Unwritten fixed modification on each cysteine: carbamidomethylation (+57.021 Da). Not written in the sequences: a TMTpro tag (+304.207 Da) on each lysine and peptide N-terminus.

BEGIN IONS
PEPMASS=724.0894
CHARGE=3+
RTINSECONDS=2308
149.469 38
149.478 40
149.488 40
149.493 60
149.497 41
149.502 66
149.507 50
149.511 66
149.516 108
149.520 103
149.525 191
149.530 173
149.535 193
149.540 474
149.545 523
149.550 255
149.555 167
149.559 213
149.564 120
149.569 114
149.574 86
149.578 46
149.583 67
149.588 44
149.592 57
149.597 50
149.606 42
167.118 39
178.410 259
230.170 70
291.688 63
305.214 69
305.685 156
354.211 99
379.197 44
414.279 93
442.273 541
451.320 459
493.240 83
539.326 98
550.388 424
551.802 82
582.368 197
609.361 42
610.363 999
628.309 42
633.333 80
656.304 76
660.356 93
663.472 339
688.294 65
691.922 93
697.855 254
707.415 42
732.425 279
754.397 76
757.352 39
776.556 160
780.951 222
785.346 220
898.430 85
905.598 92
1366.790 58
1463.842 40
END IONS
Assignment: HPAPPPSNYEILVK
Probability correct: 99%
Mods: only the fixed ones
Formula: C89[13C]14H162N20[15N]4O26
Calculated mass: 2169.2443 Da
Mass error: +0.9 ppm
Share of listed intensity explained: 53%
Cleavages seen: 11 of 13
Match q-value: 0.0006
Protein match: Exosome complex exonuclease RRP44 (DIS3, Q9Y2L1)
Protein positions: 691-704
Measured neutral mass: 2169.246 Da
Order taken from the database: P6-N8
Annotation: b3 610.363; b1 442.273; y1 451.320; y2 550.388; y3 663.472; y10^2 732.425; b10^2 697.855; y11^2 780.951; a3 582.368; y4 776.556; b3^2 305.685; b4^2 354.211; b2 539.326; a1 414.279; y5 905.598; int. PPPSN 493.240; b8^2 551.802; b9^2 633.333; b11^2 754.397; int. PPPSNY 656.304; cleaved tag 305.214; int. PPSNYE 688.294; y9 1366.790; int. PPPS 379.197; b4 707.415; y10 1463.842

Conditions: The specimen is from Homo sapiens. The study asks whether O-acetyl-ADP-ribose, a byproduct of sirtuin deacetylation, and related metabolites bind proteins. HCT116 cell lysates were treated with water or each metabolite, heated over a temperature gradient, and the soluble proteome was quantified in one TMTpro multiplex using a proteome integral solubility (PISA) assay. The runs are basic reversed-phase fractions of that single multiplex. Conditions of this sample: strain: HCT116; material: cell lysate; extract: soluble fraction after 48-58 °C heat gradient; multiplexed treatments: water control, O-acetyl-ADP-ribose, ADP-ribose, nicotinamide, NAD, AMP (1 mM each). Protease used: trypsin. Tandem mass spectra were obtained on Orbitrap Fusion Lumos by means of HCD fragmentation.